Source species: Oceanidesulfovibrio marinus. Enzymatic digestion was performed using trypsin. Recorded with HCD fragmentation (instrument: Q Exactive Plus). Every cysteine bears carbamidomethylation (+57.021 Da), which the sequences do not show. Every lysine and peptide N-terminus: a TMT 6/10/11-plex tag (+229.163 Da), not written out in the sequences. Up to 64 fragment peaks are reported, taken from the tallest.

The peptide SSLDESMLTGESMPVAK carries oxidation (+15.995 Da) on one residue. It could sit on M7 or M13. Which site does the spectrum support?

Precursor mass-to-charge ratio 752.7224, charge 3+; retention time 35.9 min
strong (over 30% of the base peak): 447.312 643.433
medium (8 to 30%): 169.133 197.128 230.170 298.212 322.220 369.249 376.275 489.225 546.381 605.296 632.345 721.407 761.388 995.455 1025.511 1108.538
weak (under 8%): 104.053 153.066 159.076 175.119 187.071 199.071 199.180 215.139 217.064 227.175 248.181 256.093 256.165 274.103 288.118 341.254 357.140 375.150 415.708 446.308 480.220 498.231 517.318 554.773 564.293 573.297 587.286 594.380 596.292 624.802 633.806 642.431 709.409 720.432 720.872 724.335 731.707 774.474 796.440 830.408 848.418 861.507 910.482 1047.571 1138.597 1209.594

With the modification on M7 there is a fit to y_6 at 861.507, b_7 at 995.455 and b_8 at 1108.538; with it on M13 there is not. The answer is M7, corresponding to SSLDESM[+15.9949]LTGESMPVAK.

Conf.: 99%
What each peak is: y_1 at 376.275, y_2 at 447.312, y_3 at 546.381, y_4 at 643.433, y_4(2+) at 322.220, y_5 at 774.474, y_6 at 861.507, y_8 at 1047.571, b_3 at 517.318, b_4 at 632.345, b_5 at 761.388, b_6 at 848.418, b_7 at 995.455, b_8 at 1108.538, b_9 at 1209.594, b_6-18 at 830.408, int TG at 159.076, int PV-28 at 169.133, int GE at 187.071, int PV at 197.128, int LT at 215.139, int GES-18 at 256.093, int GES at 274.103, int TGE at 288.118, int TGES at 375.150, imm. M at 104.053, cleaved tag at 230.170